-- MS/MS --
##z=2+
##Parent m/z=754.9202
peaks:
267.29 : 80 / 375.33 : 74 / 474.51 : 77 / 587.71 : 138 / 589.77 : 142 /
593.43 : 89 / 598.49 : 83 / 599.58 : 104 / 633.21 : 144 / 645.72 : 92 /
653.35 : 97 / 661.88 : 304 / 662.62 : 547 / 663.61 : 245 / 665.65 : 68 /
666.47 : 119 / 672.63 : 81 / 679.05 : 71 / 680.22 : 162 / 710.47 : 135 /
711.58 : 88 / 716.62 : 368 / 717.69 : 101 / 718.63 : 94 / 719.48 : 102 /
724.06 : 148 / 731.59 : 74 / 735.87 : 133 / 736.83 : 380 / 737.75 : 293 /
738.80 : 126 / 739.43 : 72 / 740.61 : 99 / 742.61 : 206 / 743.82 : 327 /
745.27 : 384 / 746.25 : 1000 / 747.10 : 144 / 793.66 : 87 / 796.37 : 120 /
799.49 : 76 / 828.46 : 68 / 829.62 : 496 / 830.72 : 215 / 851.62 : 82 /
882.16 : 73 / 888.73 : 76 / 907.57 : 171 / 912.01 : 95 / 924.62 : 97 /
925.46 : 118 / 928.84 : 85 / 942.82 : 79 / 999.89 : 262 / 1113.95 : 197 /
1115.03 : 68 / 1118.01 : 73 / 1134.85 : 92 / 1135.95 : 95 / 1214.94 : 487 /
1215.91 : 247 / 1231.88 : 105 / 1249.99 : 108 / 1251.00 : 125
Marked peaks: 375.33 (y3); 474.51 (y4); 587.71 (y5); 716.62 (y6); 829.62 (y7); 942.82 (y8); 999.89 (y9); 1113.95 (y10); 1214.94 (y11); 793.66 (b7); 1134.85 (b10); 1249.99 (b11); 662.62 (b6-18); 1118.01 (b10-17); 1231.88 (b11-18); 267.29 (a2); 746.25 (precursor-18(2+)); 663.61 (b6-18 isotope); 717.69 (y6 isotope); 830.72 (y7 isotope); 1115.03 (y10 isotope); 1215.91 (y11 isotope)
Peptide call: FFTNGLIEIVDLK (confident)
Mods: none; Precursor error: -1.8 ppm; Share of listed intensity explained: 48%; Bond coverage: 10 of 12; Neutral mass: 1507.826 Da

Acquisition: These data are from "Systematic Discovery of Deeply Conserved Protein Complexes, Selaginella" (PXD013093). Sample source (organism): Selaginella moellendorffii. Recorded for this sample: run type: fraction series; material: green tissue; extract: native protein extract, size exclusion chromatography; fraction: SEC fraction 04. The protease used was trypsin. Acquisition instrument: Orbitrap Fusion Lumos. The fragment scans are low resolution (about ±0.5 m/z).